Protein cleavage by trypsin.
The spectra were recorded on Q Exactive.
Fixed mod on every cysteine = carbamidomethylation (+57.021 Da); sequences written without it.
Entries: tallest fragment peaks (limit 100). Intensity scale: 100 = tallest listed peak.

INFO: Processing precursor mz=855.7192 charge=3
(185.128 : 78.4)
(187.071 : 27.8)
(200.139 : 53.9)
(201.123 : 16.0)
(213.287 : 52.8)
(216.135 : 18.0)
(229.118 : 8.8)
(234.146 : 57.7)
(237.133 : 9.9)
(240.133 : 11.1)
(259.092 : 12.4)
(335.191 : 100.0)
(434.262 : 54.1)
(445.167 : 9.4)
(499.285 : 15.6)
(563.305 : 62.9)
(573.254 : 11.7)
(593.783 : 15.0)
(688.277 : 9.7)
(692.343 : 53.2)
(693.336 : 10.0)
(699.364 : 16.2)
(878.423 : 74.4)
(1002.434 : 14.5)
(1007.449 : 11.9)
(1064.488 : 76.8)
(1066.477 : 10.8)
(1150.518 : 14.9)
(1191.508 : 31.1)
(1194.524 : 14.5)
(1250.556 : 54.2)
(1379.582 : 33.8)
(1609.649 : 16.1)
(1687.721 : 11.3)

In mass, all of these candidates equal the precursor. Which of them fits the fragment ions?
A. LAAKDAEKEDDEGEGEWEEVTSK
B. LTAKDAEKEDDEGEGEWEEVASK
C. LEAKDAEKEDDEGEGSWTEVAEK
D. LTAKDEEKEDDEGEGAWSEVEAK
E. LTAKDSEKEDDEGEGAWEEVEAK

It is A, LAAKDAEKEDDEGEGEWEEVTSK.

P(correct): 0.99
Ion assignments: b2 at 185.128; int. DA at 187.071; int. AK at 200.139; int. VT at 201.123; y2-H2O at 216.135; int. EV at 229.118; y2 at 234.146; int. EE at 259.092; y3 at 335.191; y4 at 434.262; int. EWE at 445.167; b5 at 499.285; y5 at 563.305; b11++ at 593.783; y6 at 692.343; b7 at 699.364; y7 at 878.423; y9 at 1064.488; y11 at 1250.556; y12 at 1379.582; y14 at 1609.649; b16 at 1687.721